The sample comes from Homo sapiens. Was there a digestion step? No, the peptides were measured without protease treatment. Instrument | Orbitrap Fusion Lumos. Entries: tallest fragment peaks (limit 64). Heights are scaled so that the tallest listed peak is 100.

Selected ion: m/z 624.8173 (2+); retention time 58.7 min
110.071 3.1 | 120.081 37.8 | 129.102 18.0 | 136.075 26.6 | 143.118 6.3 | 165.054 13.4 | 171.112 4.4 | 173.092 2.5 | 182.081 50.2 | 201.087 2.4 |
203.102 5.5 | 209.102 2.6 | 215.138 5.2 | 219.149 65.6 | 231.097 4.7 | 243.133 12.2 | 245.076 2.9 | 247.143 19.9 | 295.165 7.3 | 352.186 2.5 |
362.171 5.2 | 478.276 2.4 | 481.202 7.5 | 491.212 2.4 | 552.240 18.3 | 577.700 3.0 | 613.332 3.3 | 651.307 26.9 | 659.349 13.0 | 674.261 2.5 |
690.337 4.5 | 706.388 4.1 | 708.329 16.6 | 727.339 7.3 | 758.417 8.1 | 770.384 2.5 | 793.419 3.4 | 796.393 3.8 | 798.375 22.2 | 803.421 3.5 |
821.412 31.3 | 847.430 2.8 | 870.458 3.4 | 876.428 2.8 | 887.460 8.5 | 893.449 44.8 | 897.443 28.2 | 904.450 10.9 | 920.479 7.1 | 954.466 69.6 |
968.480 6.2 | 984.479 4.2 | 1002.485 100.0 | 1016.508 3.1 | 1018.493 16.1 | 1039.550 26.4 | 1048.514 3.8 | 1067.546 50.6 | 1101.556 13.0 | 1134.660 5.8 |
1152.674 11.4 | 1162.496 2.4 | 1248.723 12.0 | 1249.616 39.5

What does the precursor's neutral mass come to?
Neutral mass = 2 × (m/z − 1.00728) = 1247.620 Da.

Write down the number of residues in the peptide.
11 residues.

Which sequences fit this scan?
{"FVDEVHAVGLY": "99%"}

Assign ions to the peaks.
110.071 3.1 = imm H | 120.081 37.8 = imm F | 129.102 18.0 = unknown | 136.075 26.6 = imm Y | 143.118 6.3 = internal AV-CO | 165.054 13.4 = unknown | 171.112 4.4 = internal AV | 173.092 2.5 = unknown | 182.081 50.2 = y1 | 201.087 2.4 = unknown |
203.102 5.5 = unknown | 209.102 2.6 = internal HA | 215.138 5.2 = unknown | 219.149 65.6 = a2 | 231.097 4.7 = unknown | 243.133 12.2 = unknown | 245.076 2.9 = internal DE | 247.143 19.9 = b2 | 295.165 7.3 = y2 | 352.186 2.5 = y3 |
362.171 5.2 = b3 | 478.276 2.4 = unknown | 481.202 7.5 = internal DEVH | 491.212 2.4 = b4 | 552.240 18.3 = unknown | 577.700 3.0 = unknown | 613.332 3.3 = unknown | 651.307 26.9 = unknown | 659.349 13.0 = y6 | 674.261 2.5 = unknown |
690.337 4.5 = unknown | 706.388 4.1 = unknown | 708.329 16.6 = unknown | 727.339 7.3 = b6 | 758.417 8.1 = y7 | 770.384 2.5 = a7 | 793.419 3.4 = unknown | 796.393 3.8 = unknown | 798.375 22.2 = b7 | 803.421 3.5 = unknown |
821.412 31.3 = unknown | 847.430 2.8 = unknown | 870.458 3.4 = unknown | 876.428 2.8 = unknown | 887.460 8.5 = y8 | 893.449 44.8 = unknown | 897.443 28.2 = b8 | 904.450 10.9 = unknown | 920.479 7.1 = unknown | 954.466 69.6 = b9 |
968.480 6.2 = unknown | 984.479 4.2 = y9-H2O | 1002.485 100.0 = y9 | 1016.508 3.1 = unknown | 1018.493 16.1 = unknown | 1039.550 26.4 = a10 | 1048.514 3.8 = unknown | 1067.546 50.6 = b10 | 1101.556 13.0 = y10 | 1134.660 5.8 = unknown |
1152.674 11.4 = unknown | 1162.496 2.4 = unknown | 1248.723 12.0 = unknown | 1249.616 39.5 = unknown

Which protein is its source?
5-aminolevulinate synthase, erythroid-specific, mitochondrial (ALAS2, P22557), residues 355 to 365 (not unique: other genes encoding it, 1).

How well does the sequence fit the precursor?
That is an error of +1.1 ppm, since the calculated m/z is 624.8166.

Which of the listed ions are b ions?
b2, b3, b4, b6, b7, b8, b9 and b10.